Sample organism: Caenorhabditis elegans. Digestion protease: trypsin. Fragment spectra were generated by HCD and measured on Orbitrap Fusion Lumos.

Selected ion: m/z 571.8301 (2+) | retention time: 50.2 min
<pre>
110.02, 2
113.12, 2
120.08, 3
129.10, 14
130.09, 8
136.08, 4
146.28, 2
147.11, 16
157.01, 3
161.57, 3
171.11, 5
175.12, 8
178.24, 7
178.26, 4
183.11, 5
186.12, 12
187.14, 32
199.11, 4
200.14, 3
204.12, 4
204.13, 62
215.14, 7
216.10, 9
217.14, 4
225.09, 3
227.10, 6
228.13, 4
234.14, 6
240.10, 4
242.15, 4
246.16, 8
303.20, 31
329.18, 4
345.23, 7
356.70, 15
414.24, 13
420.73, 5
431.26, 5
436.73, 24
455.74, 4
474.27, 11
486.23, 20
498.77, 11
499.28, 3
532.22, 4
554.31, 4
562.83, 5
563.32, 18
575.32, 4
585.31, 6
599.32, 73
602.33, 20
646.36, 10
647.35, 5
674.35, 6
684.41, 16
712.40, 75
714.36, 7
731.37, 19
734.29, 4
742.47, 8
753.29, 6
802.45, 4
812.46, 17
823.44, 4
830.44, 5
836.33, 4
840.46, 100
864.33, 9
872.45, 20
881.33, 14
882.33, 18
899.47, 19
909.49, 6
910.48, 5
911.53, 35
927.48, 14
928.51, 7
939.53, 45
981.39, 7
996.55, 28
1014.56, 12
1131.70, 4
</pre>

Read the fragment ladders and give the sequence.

The precursor is at m/z 571.8301, its charge is 2+, and its neutral mass is 1141.646 Da.

The y-ion series, read from the C-terminus, with a start of 19.018 (water plus a proton):
y1 147.11: +128.09 = K
y2 204.13: +57.02 = G
y3 303.20: +99.07 = V
y4 431.26: +128.06 = Q
MH+ exceeds the last y ion by 711.39, corresponding to residues left unassigned

b ions: N-terminus first, starting mass one proton (1.007):
b ion 486.23: +485.22 = residues left unassigned
b ion 599.32: +113.09 = L/I
b ion 712.40: +113.08 = L/I
b ion 840.46: +128.06 = Q
b ion 939.53: +99.07 = V
b ion 996.55: +57.02 = G
From the last b ion to the whole peptide (MH+, less water): 128.09 = K

From these steps alone: [485.22]LLQVGK. L is written for L/I.

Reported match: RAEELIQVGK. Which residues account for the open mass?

- RAEE: calculated 485.223, observed 485.22
Total: 1141.646 Da calculated, 1141.646 Da from the precursor.

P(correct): 99%
Interpreted peaks: {"b7": 840.46, "b6": 712.40, "b5": 599.32, "y2": 204.13, "b8": 939.53, "a8": 911.53, "y3": 303.20, "b9": 996.55, "b4": 486.23, "p-NH3++": 563.32, "a7": 812.46, "y1": 147.11, "a6": 684.41, "b6++": 356.70, "y1-H2O": 129.10, "y4-NH3": 414.24, "y2-H2O": 186.12, "y1-NH3": 130.09, "p-H2O++": 562.83, "b7++": 420.73, "y4": 431.26, "internal QV": 228.13, "internal IQ": 242.15, "b7-NH3": 823.44, "internal QV-CO": 200.14}